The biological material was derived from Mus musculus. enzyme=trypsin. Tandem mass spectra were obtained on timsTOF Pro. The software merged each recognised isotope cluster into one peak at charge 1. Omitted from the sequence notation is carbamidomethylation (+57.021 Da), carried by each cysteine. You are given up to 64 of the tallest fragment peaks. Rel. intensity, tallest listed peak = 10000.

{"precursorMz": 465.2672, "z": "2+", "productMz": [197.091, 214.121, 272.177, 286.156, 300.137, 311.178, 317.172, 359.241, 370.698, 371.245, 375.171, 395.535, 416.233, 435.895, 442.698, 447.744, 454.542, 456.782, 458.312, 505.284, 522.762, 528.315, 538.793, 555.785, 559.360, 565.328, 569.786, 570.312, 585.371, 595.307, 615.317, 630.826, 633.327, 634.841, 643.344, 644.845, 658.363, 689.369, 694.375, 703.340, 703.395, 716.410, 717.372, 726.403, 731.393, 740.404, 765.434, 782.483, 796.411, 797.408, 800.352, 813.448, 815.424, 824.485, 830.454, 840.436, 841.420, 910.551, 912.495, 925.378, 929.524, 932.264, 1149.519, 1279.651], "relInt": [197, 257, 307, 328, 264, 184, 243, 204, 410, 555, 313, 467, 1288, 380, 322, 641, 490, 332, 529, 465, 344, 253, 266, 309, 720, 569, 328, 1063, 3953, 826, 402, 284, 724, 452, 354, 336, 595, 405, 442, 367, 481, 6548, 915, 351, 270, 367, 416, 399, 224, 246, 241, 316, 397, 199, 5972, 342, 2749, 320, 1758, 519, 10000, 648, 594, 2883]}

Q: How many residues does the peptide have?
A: Residues: 7.

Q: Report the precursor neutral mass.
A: 928.520 Da, which is the difference m/z − 1.00728 multiplied by 2.

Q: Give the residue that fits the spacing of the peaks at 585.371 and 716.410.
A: The match is methionine (M): gap 131.039, residue mass 131.040.

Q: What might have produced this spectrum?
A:
- VNMK(hib)VPR - 90%

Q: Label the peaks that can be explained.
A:
929.524  parent+
716.410  y5+
830.454  y6+
585.371  y4+
658.363  b5+
371.245  y3+
813.448  y6-NH3+
272.177  y2+
214.121  b2+
317.172  a3+
197.091  b2-NH3+

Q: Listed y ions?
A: y2, y3, y4, y5 and y6.

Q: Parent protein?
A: Transmembrane protein 41B (Tmem41b, Q8K1A5), residues 84 to 90.

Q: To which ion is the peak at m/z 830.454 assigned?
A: The peak at m/z 830.454 comes from y6+, that is, the last 6 residues (NMKVPR), charge 1+.